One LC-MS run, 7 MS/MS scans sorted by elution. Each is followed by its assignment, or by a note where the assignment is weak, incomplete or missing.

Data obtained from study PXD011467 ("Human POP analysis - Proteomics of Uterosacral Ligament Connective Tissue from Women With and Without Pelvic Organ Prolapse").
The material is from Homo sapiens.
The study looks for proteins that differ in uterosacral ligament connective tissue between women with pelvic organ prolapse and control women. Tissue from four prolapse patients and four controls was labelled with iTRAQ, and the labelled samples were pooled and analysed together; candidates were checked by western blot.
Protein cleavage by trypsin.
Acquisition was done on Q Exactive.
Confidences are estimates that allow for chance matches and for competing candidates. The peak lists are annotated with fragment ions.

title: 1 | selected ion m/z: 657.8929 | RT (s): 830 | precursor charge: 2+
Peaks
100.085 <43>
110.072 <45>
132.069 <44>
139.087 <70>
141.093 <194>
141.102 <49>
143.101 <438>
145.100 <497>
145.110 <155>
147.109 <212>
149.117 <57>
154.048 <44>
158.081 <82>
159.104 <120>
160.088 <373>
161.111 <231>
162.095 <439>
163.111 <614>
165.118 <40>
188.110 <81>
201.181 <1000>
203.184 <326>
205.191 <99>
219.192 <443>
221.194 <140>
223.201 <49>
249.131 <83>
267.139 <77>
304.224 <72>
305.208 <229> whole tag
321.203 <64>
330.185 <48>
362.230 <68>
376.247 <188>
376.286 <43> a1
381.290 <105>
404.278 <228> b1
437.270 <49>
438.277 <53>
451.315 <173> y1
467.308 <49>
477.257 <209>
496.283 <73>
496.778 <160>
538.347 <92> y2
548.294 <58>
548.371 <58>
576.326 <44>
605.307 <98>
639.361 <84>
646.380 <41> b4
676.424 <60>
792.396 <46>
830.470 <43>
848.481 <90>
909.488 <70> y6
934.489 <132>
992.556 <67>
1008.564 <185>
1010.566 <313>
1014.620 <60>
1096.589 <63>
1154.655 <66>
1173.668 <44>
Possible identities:
1. (itraq8)-VGGQESK(itraq8) via the M+2 peak 60%

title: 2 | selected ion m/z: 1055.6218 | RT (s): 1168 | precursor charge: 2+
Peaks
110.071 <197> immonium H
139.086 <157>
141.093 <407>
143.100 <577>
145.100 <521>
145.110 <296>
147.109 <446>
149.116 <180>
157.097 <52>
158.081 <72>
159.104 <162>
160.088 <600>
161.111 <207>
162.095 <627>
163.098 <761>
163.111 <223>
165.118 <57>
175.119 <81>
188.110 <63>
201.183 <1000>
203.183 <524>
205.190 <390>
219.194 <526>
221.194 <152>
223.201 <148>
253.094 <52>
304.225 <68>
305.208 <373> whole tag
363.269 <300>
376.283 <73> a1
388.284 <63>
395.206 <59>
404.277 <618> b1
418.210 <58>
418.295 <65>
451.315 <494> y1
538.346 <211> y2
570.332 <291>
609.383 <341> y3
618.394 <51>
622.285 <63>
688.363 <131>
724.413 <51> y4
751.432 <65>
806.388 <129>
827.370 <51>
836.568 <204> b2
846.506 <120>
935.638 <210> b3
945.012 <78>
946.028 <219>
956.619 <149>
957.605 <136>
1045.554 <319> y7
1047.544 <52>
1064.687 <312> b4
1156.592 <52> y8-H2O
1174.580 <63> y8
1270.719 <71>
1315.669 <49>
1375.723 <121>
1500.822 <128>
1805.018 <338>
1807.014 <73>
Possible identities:
1. (itraq8)-VK(itraq8)VEPSHDASK(itraq8) via the M+1 peak 99%

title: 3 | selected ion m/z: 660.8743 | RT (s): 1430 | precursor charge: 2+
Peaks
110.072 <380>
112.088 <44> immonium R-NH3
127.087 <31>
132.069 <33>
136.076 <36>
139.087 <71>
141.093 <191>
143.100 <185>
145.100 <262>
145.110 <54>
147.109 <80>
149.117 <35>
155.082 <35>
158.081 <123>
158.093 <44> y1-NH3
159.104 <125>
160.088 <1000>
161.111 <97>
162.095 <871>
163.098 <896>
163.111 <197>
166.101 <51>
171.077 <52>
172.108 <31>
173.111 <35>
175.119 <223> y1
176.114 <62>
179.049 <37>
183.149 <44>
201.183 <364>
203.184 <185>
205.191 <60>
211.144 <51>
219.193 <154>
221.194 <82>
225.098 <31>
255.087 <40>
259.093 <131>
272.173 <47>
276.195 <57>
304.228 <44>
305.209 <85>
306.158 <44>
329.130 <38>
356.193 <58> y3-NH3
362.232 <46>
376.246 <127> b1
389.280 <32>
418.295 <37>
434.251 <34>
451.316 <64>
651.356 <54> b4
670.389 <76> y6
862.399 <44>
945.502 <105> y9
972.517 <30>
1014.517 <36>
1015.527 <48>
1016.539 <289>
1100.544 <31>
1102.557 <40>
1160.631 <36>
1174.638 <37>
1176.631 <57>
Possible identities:
1. (itraq8)-ASSTPLSPTR 40%

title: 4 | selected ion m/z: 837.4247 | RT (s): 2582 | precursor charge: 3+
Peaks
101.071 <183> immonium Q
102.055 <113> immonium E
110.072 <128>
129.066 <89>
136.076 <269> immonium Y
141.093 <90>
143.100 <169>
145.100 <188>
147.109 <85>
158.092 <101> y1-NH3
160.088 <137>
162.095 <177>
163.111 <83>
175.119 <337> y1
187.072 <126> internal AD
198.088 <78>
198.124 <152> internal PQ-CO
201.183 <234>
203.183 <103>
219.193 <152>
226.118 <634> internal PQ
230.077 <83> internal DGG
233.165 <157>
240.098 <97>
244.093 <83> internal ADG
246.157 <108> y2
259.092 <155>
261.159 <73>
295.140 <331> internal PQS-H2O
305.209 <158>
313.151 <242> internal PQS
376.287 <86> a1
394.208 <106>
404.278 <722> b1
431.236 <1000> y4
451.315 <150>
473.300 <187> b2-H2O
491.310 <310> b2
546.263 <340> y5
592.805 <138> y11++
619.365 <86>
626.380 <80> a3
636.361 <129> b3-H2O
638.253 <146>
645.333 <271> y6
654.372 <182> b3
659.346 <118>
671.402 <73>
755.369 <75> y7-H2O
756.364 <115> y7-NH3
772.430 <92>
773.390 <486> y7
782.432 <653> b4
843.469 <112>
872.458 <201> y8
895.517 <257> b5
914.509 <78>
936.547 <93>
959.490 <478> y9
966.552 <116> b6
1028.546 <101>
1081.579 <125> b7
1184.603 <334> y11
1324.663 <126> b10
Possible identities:
1. (itraq8)-VSYQLADGGEPQSVQVDGQAR via the M+2 peak 99%

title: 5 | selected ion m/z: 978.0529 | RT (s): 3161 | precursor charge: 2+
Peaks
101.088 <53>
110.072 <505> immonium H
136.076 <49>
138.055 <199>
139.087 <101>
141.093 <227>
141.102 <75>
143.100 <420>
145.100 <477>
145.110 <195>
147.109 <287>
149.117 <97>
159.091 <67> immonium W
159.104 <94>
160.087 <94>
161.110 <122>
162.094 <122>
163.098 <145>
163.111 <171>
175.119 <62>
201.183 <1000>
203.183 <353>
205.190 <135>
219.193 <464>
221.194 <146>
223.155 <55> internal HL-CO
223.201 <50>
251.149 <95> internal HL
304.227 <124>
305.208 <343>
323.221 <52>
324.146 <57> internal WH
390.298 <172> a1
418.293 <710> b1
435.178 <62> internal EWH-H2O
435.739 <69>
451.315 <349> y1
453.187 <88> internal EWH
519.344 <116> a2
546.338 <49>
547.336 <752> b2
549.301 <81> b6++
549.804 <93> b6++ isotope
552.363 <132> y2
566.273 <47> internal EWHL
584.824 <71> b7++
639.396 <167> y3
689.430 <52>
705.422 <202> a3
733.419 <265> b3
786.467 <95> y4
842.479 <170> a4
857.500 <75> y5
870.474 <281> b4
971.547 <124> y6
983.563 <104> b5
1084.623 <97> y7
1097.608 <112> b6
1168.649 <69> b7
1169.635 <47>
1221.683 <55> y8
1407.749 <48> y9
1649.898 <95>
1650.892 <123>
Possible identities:
1. (itraq8)-IEWHLNAFSTK(itraq8) via the M+1 peak 99%

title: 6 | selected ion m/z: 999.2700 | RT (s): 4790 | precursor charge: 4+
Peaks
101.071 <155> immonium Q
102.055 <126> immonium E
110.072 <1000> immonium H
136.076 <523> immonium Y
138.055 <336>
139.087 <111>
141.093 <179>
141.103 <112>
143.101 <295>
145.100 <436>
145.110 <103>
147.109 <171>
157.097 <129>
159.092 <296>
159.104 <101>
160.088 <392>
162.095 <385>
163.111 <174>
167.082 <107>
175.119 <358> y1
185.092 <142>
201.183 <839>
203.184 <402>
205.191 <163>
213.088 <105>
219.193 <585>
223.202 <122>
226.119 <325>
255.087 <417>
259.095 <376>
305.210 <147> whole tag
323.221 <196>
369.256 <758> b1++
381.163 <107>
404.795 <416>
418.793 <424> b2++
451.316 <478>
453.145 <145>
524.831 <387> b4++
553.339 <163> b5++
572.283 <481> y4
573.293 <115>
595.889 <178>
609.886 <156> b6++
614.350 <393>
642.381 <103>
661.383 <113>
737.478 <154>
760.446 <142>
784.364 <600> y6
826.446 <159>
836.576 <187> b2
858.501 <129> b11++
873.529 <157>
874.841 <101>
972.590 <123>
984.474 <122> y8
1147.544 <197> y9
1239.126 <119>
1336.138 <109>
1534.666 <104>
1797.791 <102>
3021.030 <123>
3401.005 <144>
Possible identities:
1. (itraq8)-K(itraq8)VPDGLPSALEQLYMEHNNVYTVPDSYFR via the M+3 peak 85%

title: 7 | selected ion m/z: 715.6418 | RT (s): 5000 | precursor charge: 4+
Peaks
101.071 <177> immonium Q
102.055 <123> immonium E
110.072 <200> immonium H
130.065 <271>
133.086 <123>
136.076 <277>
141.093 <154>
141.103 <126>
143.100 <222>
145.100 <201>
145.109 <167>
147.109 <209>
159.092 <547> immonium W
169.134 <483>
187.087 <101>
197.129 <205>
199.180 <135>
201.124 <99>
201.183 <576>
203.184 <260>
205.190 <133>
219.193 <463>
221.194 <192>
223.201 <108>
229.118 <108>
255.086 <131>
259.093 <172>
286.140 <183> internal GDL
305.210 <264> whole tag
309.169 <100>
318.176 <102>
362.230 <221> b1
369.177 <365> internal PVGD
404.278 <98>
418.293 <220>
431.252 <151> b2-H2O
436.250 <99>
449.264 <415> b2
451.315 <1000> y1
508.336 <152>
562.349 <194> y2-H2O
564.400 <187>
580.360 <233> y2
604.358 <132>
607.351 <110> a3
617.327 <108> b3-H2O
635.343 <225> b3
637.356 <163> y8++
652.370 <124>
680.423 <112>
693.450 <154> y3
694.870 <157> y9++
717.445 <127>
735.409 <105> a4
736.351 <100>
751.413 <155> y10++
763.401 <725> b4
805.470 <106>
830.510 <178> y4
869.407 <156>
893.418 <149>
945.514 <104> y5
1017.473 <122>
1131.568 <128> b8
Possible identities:
1. (itraq8)-GSWQPVGDLLIDSLQDHLEK(itraq8) via the M+1 peak 99%